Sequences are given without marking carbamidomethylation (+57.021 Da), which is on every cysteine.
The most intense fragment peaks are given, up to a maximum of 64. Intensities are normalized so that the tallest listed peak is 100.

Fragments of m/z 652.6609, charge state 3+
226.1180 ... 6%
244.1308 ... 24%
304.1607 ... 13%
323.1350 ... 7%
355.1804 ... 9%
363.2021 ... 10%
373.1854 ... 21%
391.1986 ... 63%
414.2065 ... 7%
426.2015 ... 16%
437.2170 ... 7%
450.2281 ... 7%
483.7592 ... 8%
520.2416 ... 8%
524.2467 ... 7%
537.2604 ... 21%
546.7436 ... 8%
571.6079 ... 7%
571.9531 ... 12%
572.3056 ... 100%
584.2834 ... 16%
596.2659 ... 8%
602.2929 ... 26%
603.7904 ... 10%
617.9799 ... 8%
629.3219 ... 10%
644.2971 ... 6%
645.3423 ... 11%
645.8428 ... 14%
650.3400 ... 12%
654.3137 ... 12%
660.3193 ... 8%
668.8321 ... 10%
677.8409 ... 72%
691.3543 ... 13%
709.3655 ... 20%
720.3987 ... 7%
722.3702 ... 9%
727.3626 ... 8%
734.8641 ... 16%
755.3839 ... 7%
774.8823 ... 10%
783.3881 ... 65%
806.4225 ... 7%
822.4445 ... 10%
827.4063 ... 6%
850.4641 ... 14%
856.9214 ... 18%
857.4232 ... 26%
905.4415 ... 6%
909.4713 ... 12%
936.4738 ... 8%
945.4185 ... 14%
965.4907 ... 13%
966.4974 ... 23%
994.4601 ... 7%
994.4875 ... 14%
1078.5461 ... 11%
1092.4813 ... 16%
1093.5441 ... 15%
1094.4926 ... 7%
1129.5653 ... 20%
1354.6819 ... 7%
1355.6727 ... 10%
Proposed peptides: no confident match
Neutral mass: 1954.961 Da

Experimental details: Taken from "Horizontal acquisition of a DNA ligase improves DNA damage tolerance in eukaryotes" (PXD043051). Organism of origin: Adineta vaga. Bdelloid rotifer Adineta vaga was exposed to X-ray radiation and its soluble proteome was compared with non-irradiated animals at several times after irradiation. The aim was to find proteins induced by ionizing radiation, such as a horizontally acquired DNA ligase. Sample conditions: material: whole animal soluble protein extract. The digesting enzyme was trypsin. Acquisition instrument: timsTOF Pro.